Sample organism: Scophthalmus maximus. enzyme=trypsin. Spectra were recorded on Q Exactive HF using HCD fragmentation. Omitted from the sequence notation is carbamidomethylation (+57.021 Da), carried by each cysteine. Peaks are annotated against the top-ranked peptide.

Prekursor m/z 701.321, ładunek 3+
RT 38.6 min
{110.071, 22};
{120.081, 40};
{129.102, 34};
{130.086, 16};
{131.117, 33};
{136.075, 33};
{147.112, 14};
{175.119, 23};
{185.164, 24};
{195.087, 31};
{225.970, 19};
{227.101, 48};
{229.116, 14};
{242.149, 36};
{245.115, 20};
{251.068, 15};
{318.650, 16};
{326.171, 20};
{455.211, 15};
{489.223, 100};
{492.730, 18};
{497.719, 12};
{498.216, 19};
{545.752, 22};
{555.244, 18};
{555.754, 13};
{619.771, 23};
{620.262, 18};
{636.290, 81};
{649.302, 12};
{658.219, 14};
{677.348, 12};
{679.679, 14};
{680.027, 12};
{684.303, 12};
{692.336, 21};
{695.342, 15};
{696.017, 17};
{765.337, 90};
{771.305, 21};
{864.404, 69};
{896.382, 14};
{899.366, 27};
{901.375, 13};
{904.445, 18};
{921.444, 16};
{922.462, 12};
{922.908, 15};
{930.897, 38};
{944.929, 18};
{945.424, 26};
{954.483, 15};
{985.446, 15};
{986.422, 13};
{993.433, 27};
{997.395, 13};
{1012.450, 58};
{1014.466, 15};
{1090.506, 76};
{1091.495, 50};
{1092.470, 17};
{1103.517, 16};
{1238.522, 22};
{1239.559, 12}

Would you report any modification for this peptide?
No modification to report.

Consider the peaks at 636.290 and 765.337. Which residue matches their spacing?
Taking the difference yields 129.047, in agreement with glutamate (E), residue mass 129.043.

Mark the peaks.
immonium H at 110.071, immonium F at 120.081, y1 at 175.119, internal GH at 195.087, internal PE at 227.101, internal EV at 229.116, b2 at 242.149, y4²⁺ at 245.115, y5²⁺ at 318.650, b3-NH3 at 326.171, internal PEVE at 455.211, y4 at 489.223, b9-H2O²⁺ at 497.719, b5-NH3 at 498.216, y9²⁺ at 545.752, b11²⁺ at 619.771, y5 at 636.290, y6 at 765.337, y7 at 864.404, b8 at 899.366, y16²⁺ at 930.897, y17-NH3²⁺ at 986.422, y8 at 993.433, b9 at 1012.450, y9 at 1090.506, b10-H2O at 1091.495, b10-NH3 at 1092.470

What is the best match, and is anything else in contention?
1) LQTDGHSCLPEVEFPCGR	high, 99%

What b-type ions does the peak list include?
b2, b8, b9 and b11.